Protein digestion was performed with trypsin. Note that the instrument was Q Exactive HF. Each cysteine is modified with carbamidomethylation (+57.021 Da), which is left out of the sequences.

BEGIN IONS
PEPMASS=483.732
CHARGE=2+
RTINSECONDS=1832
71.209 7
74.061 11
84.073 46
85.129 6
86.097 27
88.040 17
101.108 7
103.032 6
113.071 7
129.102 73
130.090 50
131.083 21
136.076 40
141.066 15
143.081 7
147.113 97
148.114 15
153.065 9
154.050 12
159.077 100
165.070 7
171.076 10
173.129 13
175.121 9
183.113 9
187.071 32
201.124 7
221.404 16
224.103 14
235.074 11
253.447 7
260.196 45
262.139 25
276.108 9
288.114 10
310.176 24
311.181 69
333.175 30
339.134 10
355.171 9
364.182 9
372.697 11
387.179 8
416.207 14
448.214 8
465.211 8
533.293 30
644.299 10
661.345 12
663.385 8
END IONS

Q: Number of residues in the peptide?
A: The peptide has 9 residues.

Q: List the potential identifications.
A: ASM[+15.9949]QSIADK, 99%

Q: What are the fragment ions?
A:
m/z 86.097: immonium L/I
m/z 88.040: immonium D
m/z 101.108: immonium K
m/z 129.102: y1-H2O
m/z 131.083: a2
m/z 141.066: b2-H2O
m/z 147.113: y1
m/z 148.114: y1 isotope
m/z 159.077: b2
m/z 262.139: y2
m/z 333.175: y3
m/z 448.214: y8++
m/z 533.293: y5
m/z 661.345: y6

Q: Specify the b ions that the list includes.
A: b2.